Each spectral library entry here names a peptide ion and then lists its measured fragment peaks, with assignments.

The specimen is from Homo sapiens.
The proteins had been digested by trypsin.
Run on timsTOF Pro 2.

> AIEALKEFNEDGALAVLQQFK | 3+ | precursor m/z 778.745
385.2070	6	b4
400.1810	6	?
473.7920	10	y8^2
497.2930	4	?
499.3030	9	?
533.2680	5	y4-NH3
540.3000	6	?
548.5170	4	?
550.2960	33	y4
567.2340	4	?
603.2730	10	?
605.7850	5	?
636.3100	5	?
663.3750	34	y5
666.2840	4	?
688.3710	7	?
705.8230	6	?
722.3800	6	?
729.3360	7	?
751.3760	22	b14^2
755.4330	9	b7
757.8750	6	?
762.4470	51	y6
763.2590	4	?
774.6330	9	?
775.3600	7	?
787.3950	6	?
796.2260	4	?
820.3330	10	?
833.4840	100	y7
836.4700	7	?
838.4430	4	?
891.3860	6	?
900.4610	5	?
929.5010	7	?
946.5650	21	y8
961.7880	5	?
976.1160	5	?
999.5630	4	?
1004.4590	6	?
1011.0500	11	y18^2
1074.6260	5	y10
1075.5740	4	y19^2
1076.5389	22	?
1118.6240	13	?
1204.5341	4	?
1317.6610	50	?
1319.6260	5	?
1342.6600	9	?
1360.6560	9	?
1388.6780	48	b13
1389.6541	15	?
1484.7111	13	b14-NH3
1502.7540	11	?
1572.7791	27	b15
1653.8409	4	b16-H2O
1836.9370	12	y16
2083.8889	10	?
2154.0359	14	?
2299.2180	10	?
2337.1880	9	?
2666.4231	7	?
2948.3630	8	?
3349.4089	6	?
Certainty: 99%